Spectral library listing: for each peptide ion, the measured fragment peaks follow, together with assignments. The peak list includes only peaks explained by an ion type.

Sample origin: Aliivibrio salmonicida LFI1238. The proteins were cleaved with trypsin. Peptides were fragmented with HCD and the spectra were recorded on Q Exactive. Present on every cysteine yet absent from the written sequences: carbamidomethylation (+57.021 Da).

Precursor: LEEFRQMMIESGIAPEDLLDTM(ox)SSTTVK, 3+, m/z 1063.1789
227.103 | 33% <internal PE>; 243.134 | 34% <b2>; 246.181 | 13% <y2>; 258.145 | 15% <internal SGI>; 342.129 | 100% <internal PED>;
347.229 | 15% <y3>; 413.166 | 20% <internal APED>; 448.277 | 16% <y4>; 455.214 | 39% <internal PEDL>; 533.246 | 17% <b8^2>;
535.310 | 11% <y5>; 568.300 | 17% <internal PEDLL>; 622.341 | 23% <y6>; 683.324 | 26% <internal PEDLLD>; 705.378 | 12% <y7-CH4SO>;
744.877 | 11% <y14-CH4SO^2>; 769.375 | 19% <y7>; 776.874 | 41% <y14^2>; 803.401 | 11% <b6>; 806.427 | 24% <y8-CH4SO>;
812.391 | 13% <y15^2>; 870.424 | 35% <y8>; 921.453 | 33% <y9-CH4SO>; 934.447 | 27% <b7>; 985.451 | 72% <y9>;
1034.539 | 28% <y10-CH4SO>; 1037.488 | 11% <a8>; 1065.486 | 66% <b8>; 1098.535 | 47% <y10>; 1147.622 | 12% <y11-CH4SO>;
1150.576 | 17% <a9>; 1178.571 | 46% <b9>; 1211.624 | 18% <y11>; 1262.652 | 15% <y12-CH4SO>; 1307.615 | 35% <b10>;
1326.647 | 26% <y12>; 1394.648 | 13% <b11>; 1451.666 | 69% <b12>; 1455.684 | 11% <y13>; 1488.744 | 69% <y14-CH4SO>;
1536.754 | 39% <a13>; 1552.742 | 91% <y14>; 1559.782 | 15% <y15-CH4SO>; 1564.752 | 40% <b13>; 1607.793 | 32% <a14>;
1623.780 | 21% <y15>; 1635.788 | 76% <b14>
Certainty: confident, 99%

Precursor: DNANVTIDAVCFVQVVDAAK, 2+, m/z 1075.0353
186.087 | 27% <internal NA>; 186.124 | 15% <internal NV-CO>; 201.123 | 11% <y2-NH3>; 202.082 | 9% <a2>; 212.067 | 14% <b2-H2O>;
213.050 | 12% <b2-NH3>; 214.119 | 21% <internal NV>; 218.150 | 17% <y2>; 228.134 | 11% <internal VQ>; 230.077 | 100% <b2>;
283.104 | 18% <b3-H2O>; 285.156 | 9% <internal ANV>; 286.140 | 15% <internal DAV>; 289.187 | 27% <y3>; 300.131 | 11% <internal NAN>;
301.114 | 65% <b3>; 308.106 | 13% <internal CF>; 387.165 | 9% <a4>; 397.146 | 12% <b4-H2O>; 398.130 | 39% <b4-NH3>;
399.200 | 11% <internal NANV>; 404.214 | 49% <y4>; 407.175 | 20% <internal VCF>; 415.157 | 82% <b4>; 486.231 | 12% <a5>;
497.199 | 33% <b5-NH3>; 503.283 | 44% <y5>; 514.226 | 85% <b5>; 535.236 | 15% <internal CFVQ>; 597.262 | 15% <b6-H2O>;
598.245 | 23% <b6-NH3>; 602.352 | 29% <y6>; 615.272 | 15% <b6>; 710.345 | 19% <b7-H2O>; 711.333 | 11% <b7-NH3>;
713.383 | 16% <y7-NH3>; 730.410 | 29% <y7>; 829.478 | 22% <y8>; 976.547 | 17% <y9>; 1136.578 | 75% <y10>;
1235.647 | 33% <y11>; 1306.685 | 29% <y12>; 1421.710 | 73% <y13>; 1534.796 | 27% <y14>; 1635.841 | 58% <y15>
Certainty: confident, 99%